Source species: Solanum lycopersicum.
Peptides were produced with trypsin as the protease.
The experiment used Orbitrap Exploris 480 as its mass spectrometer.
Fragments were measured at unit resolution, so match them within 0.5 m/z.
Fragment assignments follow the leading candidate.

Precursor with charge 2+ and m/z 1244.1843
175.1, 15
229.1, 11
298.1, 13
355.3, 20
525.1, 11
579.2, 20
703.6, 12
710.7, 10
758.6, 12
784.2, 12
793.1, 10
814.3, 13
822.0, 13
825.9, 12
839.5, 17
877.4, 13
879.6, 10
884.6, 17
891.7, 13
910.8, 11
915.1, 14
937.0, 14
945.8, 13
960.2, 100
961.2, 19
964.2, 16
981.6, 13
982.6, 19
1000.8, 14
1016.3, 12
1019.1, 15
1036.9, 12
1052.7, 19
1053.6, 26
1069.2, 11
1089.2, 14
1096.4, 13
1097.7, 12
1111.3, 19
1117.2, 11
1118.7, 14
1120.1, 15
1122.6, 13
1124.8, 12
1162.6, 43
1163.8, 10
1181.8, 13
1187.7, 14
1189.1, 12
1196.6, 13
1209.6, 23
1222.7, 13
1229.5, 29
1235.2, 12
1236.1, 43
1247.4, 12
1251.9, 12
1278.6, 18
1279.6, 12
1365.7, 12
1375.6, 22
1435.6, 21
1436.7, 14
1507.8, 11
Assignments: 175.1 [y1], 298.1 [b3], 355.3 [b4], 839.5 [b8], 884.6 [y8], 960.2 [y18++], 981.6 [y9], 1052.7 [y10], 1122.6 [b11], 1181.8 [y11], 1187.7 [y23++], 1209.6 [b12], 1235.2 [precursor-H2O++], 1236.1 [precursor-NH3++], 1278.6 [y12], 1279.6 [y12 isotope], 1365.7 [y13], 1435.6 [b14], 1436.7 [b14 isotope]
Potential peptides:
* [Acetyl]-AIAGVDRNVALSPEAPLAPVTVER [99%]
Modified residues: acetylation on the N-terminus; Formula: C109H183N31O35; Matched intensity: 38%; Bonds covered: 12 of 23; Protein match: Caleosin (LOC101244941, A0A3Q7JD10); Taxon: Solanum lycopersicum; Order taken from the database: I2-A3, V5-D6, R7-N8, V9-L11, L17-E23